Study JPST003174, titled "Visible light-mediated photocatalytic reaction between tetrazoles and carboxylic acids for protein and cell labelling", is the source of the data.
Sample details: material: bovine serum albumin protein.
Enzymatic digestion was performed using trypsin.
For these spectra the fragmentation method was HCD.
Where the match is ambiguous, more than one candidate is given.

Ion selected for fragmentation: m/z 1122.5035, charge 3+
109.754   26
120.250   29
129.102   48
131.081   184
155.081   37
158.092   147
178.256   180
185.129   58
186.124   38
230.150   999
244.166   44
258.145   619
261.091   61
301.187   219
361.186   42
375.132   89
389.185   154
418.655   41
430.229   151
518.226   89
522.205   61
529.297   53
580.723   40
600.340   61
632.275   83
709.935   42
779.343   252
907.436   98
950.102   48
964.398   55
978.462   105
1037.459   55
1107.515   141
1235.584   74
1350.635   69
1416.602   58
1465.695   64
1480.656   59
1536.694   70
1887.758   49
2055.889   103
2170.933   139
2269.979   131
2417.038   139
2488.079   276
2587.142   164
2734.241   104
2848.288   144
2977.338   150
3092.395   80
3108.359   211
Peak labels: y1-H2O (129.102) | a1 (131.081) | GP internal (155.081) | a2 (230.150) | y2 (244.166) | b2 (258.145) | ME internal (261.091) | y3 (301.187) | a3 (361.186) | MEN internal (375.132) | b3 (389.185) | y4 (430.229) | b4 (518.226) | MENF internal (522.205) | y5 (529.297) | y6 (600.340) | b5 (632.275) | b6 (779.343) | y8 (907.436) | y17^2 (964.398) | y9 (978.462) | y10 (1107.515) | y11 (1235.584) | y12 (1350.635) | y26-NH3^2 (1480.656) | y14 (1536.694) | y18 (2055.889) | y19 (2170.933) | y20 (2269.979) | y21 (2417.038) | y22 (2488.079) | y23 (2587.142) | y24 (2734.241) | y25 (2848.288) | y26 (2977.338) | y27 (3108.359)
Putative IDs:
  [+57.0215]-TVMENFVAFVDKC[+57.0215]C[+57.0215]AADDKEAC[+57.0215]FAVEGPK (confidence 65%)
Measured neutral mass: 3364.489 Da